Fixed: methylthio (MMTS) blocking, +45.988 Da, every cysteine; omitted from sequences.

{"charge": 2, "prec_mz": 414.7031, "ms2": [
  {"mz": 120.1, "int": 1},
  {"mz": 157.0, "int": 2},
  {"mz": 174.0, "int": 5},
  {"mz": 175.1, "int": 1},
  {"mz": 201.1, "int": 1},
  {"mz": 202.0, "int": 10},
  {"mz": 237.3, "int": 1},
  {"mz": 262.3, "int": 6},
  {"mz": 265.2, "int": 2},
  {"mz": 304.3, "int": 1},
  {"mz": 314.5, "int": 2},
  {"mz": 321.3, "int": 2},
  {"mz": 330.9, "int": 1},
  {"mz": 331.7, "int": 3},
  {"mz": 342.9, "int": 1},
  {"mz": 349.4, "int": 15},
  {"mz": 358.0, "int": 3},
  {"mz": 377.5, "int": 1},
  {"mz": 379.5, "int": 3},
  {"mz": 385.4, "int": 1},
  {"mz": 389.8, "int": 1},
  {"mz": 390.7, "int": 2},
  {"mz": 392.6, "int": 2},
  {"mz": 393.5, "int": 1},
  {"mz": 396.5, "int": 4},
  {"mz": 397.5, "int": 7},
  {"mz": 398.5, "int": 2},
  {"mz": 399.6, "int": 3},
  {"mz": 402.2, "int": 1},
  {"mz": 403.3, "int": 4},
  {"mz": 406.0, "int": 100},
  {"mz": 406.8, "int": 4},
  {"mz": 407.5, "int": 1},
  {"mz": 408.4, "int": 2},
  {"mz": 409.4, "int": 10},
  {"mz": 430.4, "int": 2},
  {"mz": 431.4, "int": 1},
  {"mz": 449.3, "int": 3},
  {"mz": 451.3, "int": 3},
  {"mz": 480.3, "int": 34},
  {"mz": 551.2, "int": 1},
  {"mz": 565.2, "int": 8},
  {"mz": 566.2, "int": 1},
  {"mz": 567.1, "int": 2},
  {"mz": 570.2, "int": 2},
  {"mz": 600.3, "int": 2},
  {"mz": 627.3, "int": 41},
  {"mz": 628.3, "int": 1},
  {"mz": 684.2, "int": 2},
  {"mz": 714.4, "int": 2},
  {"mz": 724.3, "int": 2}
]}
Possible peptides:
1) NSFAFSR, 99%
Precursor error: -1.2 ppm
Intensity explained: 73%
Organism: Bemisia tabaci
Residues whose order the peaks leave open: S6-R7
Peak labels:
406.0  prec-H2O(2+)
627.3  y5
480.3  y4
349.4  b3
409.4  y3
202.0  b2
262.3  y2
174.0  a2
403.3  b4-NH3
358.0  y6(2+)
628.3  y5 iso1

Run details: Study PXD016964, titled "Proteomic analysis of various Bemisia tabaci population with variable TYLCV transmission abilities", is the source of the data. This one is from Bemisia tabaci. The proteins underwent trypsin digestion. Acquisition instrument: LTQ Orbitrap Velos. MS2 resolution: low (0.5 m/z tolerance).